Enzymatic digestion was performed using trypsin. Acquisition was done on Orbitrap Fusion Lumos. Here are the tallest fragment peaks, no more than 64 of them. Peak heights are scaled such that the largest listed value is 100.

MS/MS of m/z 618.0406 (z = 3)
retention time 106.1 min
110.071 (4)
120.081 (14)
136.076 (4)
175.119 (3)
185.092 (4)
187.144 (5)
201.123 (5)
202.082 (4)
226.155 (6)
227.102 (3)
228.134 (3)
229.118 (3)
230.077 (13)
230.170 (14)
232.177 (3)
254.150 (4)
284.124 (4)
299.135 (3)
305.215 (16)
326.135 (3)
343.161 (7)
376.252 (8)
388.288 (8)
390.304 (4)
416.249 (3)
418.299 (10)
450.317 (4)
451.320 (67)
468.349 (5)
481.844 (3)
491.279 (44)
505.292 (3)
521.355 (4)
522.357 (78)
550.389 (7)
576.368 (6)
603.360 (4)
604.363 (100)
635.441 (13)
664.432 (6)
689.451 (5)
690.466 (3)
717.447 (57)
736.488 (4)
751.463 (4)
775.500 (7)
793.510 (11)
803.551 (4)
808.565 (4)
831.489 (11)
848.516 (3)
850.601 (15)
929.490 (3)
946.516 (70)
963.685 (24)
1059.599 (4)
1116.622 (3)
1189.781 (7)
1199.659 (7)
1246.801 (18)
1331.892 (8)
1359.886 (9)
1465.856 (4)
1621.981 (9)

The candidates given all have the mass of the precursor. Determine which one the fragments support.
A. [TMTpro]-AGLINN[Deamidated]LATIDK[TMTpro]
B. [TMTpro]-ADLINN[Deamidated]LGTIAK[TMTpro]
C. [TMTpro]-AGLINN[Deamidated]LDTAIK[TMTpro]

Answer: B ([TMTpro]-ADLINN[Deamidated]LGTIAK[TMTpro]). Matching b and y ions: 2 for A, 13 for B and 5 for C.

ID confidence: confident, 99%
Interpreted peaks:
604.363	b_3+
522.357	y_2+
946.516	b_6+
451.320	y_1+
717.447	b_4+
491.279	b_2+
305.215	cleaved tag
635.441	y_3+
230.077	internal-NN[Deamidated]
793.510	y_5+
831.489	b_5+
376.252	b_1+
343.161	internal-INN[Deamidated]
1199.659	b_9-H2O+
775.500	y_5-H2O+
576.368	a_3+
201.123	internal-DL-CO
689.451	a_4+
1059.599	b_7+
202.082	internal-NN[Deamidated]-CO
736.488	y_4+
229.118	internal-DL
1116.622	b_8+
929.490	b_6-NH3+
228.134	internal-IN